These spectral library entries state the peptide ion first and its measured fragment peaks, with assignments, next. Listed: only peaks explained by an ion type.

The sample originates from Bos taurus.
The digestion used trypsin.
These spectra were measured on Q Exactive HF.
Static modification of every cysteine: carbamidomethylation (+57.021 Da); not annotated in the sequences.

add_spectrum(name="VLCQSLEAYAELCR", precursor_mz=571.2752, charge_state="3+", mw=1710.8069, Mz=np.array([136.076, 175.119, 185.165, 318.122, 335.149, 358.118, 376.128, 448.233, 577.275, 648.312, 811.374, 882.412, 1011.452]), h=np.array([100, 24, 17, 3, 6, 2, 4, 15, 19, 30, 13, 7, 4]), annotation=["imm Y", "y1", "a2", "y2-NH3", "y2", "int. CQS-H2O", "int. CQS", "y3", "y4", "y5", "y6", "y7", "y8"])
Confidence: confident

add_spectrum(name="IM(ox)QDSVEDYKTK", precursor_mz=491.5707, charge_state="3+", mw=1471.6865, Mz=np.array([102.055, 129.102, 136.075, 147.113, 197.128, 230.150, 248.160, 261.126, 270.163, 313.113, 327.676, 331.124, 358.243, 376.254, 383.191, 389.184, 391.128, 504.212, 527.247, 539.319, 573.232, 591.243, 598.279, 654.343, 765.375, 783.388]), h=np.array([23, 100, 31, 24, 6, 10, 15, 11, 3, 3, 3, 7, 2, 10, 9, 3, 4, 7, 2, 14, 8, 8, 7, 15, 10, 21]), annotation=["imm E", "y1-H2O", "imm Y", "y1", "b2-CH4SO", "y2-H2O", "y2", "b2", "y4(2+)", "int. QDS-H2O", "y5(2+)", "int. QDS", "y3-H2O", "y3", "y6-H2O(2+)", "b3", "int. M(ox)QD", "b4", "b5-CH4SO", "y4", "b5-H2O", "b5", "y10-NH3(2+)", "y5", "y6-H2O", "y6"])
Confidence: confident